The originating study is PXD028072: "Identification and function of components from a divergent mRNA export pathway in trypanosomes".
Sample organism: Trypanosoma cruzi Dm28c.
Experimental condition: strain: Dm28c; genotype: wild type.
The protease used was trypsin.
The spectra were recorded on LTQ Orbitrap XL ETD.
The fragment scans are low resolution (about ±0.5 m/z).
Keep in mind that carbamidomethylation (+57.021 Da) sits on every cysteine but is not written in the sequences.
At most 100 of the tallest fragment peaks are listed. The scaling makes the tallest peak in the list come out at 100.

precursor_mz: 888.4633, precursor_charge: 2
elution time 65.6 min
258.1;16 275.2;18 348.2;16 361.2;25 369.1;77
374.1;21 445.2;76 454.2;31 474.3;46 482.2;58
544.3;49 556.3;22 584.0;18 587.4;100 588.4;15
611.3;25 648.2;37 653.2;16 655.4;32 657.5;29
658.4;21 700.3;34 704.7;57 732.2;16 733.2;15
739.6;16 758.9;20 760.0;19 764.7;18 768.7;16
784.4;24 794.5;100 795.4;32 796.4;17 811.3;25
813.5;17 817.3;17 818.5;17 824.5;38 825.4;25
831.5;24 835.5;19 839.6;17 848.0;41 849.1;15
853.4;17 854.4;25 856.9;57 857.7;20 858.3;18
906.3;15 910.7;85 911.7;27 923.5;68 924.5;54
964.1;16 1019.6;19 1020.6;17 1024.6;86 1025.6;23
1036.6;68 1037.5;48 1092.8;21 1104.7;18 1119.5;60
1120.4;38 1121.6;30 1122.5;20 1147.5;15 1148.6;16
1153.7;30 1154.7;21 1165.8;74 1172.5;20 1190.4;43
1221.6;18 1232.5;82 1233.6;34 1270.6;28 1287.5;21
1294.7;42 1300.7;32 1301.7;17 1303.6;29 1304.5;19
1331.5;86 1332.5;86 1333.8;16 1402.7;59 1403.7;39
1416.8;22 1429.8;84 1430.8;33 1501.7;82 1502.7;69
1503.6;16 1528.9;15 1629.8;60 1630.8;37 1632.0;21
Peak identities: y2 275.2 | y3 374.1 | y4 445.2 | y5 544.3 | y6 657.5 | y7 794.5 | y8 923.5 | y9 1036.6 | y10 1165.8 | y11 1294.7 | y12^2 704.7 | b3 369.1 | b4 482.2 | b5 611.3 | b7 853.4 | b9 1119.5 | b10 1232.5 | b11 1331.5 | b12 1402.7 | b13 1501.7 | b14 1629.8 | y2-NH3 258.1 | y9-NH3 1019.6 | y10-NH3 1148.6 | a4 454.2 | y7+i 795.4 | y9+i 1037.5 | b9+i 1120.4 | b10+i 1233.6 | b11+i 1332.5 | b12+i 1403.7 | b13+i 1502.7 | b14+i 1630.8
Rank 1: [-17.0265]-QQEIEELEHIVAVQK
Conf.: firm
Precursor mass error: +1.1 ppm
Intensity explained: 48%
Backbone bonds with an ion: 12 of 14
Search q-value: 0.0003
Precursor neutral mass: 1774.912 Da
Order not shown by the fragments: Q1-E3